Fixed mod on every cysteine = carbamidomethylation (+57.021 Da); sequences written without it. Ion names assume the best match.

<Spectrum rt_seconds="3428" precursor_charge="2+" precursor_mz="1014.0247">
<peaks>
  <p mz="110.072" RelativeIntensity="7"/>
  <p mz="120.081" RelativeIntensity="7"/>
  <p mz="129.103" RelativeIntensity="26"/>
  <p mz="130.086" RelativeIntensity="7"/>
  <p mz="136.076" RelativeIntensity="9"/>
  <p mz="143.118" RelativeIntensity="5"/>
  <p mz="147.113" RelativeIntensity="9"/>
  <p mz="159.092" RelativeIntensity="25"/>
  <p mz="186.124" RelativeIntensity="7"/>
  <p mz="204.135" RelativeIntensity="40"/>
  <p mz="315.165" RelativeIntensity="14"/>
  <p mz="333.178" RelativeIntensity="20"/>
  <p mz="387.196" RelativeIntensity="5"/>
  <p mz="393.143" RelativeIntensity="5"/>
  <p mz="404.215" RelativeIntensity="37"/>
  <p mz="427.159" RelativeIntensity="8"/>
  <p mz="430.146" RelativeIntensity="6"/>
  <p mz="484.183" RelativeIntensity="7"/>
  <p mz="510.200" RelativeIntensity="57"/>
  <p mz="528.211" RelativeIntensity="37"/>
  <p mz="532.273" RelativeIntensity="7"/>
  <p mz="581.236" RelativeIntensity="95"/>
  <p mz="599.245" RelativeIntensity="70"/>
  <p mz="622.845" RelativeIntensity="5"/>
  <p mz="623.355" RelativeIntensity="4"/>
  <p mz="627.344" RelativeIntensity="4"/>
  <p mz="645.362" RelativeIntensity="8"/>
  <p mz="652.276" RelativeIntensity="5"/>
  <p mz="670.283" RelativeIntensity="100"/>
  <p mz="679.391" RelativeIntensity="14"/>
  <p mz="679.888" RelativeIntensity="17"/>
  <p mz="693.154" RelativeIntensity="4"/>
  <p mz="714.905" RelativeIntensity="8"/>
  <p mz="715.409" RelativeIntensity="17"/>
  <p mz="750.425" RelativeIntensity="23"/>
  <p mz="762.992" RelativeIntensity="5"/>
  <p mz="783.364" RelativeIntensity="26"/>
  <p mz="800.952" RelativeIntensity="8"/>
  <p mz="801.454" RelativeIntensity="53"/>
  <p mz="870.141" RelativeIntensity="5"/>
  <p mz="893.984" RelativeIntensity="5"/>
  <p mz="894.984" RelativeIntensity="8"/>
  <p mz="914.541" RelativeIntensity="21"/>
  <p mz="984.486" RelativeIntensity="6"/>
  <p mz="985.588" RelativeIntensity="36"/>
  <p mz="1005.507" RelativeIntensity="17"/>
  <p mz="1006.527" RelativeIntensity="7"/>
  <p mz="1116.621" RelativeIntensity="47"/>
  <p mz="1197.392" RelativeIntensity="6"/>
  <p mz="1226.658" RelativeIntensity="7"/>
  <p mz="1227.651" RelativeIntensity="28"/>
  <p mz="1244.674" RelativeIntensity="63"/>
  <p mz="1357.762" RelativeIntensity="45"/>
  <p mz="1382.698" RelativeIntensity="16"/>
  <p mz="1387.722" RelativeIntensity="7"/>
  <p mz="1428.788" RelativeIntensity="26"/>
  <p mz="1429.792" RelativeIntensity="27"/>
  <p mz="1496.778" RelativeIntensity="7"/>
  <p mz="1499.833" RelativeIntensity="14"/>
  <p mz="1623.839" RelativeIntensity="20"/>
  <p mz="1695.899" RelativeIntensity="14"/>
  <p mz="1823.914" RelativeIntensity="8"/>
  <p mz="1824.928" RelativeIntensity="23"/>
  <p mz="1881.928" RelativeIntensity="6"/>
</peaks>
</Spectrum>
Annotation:
| m/z | ion |
|---|---|
| 129.103 | y1-H2O |
| 130.086 | y1-NH3 |
| 147.113 | y1 |
| 159.092 | W immonium |
| 186.124 | y2-H2O |
| 204.135 | y2 |
| 315.165 | y3-H2O |
| 333.178 | y3 |
| 404.215 | y4 |
| 427.159 | b3 |
| 510.200 | b4-H2O |
| 528.211 | b4 |
| 532.273 | y5 |
| 581.236 | b5-H2O |
| 599.245 | b5 |
| 622.845 | y11++ |
| 627.344 | y6-H2O |
| 645.362 | y6 |
| 652.276 | b6-H2O |
| 670.283 | b6 |
| 679.391 | y12++ |
| 679.888 | y12++ iso1 |
| 714.905 | y13++ |
| 750.425 | y14++ |
| 783.364 | b7 |
| 800.952 | y15++ |
| 801.454 | y7 |
| 893.984 | y16++ |
| 914.541 | y8 |
| 985.588 | y9 |
| 1005.507 | prec-NH3++ |
| 1116.621 | y10 |
| 1226.658 | y11-H2O |
| 1227.651 | y11-NH3 |
| 1244.674 | y11 |
| 1357.762 | y12 |
| 1382.698 | b12 |
| 1428.788 | y13 |
| 1429.792 | y13 iso1 |
| 1499.833 | y14 |
| 1623.839 | b14 |
| 1823.914 | b16 |
Putative IDs:
- [Gln->pyro-Glu]-QEWTAAIQMAIRLQAEGK: 0.99
PTMs: cyclisation to pyroglutamate on the N-terminus | Formula: C89H143N25O27S | Mass error: +2.1 ppm | Residues the ladder does not order: Q1-E2

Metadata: Species: Homo sapiens. Peptides were produced with trypsin as the protease. Note that fragmentation was by HCD.